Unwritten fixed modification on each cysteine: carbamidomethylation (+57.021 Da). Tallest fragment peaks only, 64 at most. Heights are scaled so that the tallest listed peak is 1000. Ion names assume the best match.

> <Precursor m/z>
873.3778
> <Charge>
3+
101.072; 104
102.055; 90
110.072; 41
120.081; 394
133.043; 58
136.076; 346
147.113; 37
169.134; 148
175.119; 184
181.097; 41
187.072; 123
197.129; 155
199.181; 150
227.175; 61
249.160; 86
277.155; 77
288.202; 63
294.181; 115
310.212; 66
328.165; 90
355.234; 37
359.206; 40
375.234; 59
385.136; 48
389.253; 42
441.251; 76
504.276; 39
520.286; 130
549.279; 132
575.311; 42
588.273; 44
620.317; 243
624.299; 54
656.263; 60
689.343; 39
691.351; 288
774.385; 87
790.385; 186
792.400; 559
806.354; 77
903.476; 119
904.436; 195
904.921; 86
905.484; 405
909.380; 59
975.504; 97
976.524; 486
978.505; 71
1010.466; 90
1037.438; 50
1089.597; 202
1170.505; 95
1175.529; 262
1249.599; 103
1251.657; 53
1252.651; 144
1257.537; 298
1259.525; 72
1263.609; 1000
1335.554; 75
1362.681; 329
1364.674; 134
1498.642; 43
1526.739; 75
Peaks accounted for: 102.06 a1, 110.07 imm H, 120.08 imm F, 133.04 imm C(cam), 136.08 imm Y, 147.11 y1, 277.16 y2-17, 294.18 y2, 310.21 internal PVL, 385.14 b4-18, 520.29 y4, 588.27 y9^2+, 806.35 y12^2+, 904.44 y14^2+, 1175.53 y9, 1335.55 y10, 1498.64 y11
Sequence: ESGETCFPVLYCPEYHEPEFK
Estimated probability: 0.90
Modified residues: only the fixed ones
Formula: C118H164N26O38S2
Theoretical neutral mass: 2617.1141 Da
Explained intensity: 23%
Backbone bonds with an ion: 8 of 20
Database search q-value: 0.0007
Protein match: Aminopeptidase, putative (Tb11.02.4440, Q385B0)
Species: Trypanosoma brucei
Precursor neutral mass: 2617.112 Da
Order not shown by the fragments: E1-F7, P8-V9, P13-E17, P18-E19

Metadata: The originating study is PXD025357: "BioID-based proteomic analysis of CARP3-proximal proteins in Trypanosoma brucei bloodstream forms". Derived from Trypanosoma brucei. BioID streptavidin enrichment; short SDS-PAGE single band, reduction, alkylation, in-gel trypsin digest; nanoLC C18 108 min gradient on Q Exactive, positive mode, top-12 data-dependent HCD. The sample: material: cells; time: bloodstream form. Digestion of the proteins employed trypsin. Instrument: Q Exactive. Note that fragments of known charge are reported as if singly charged.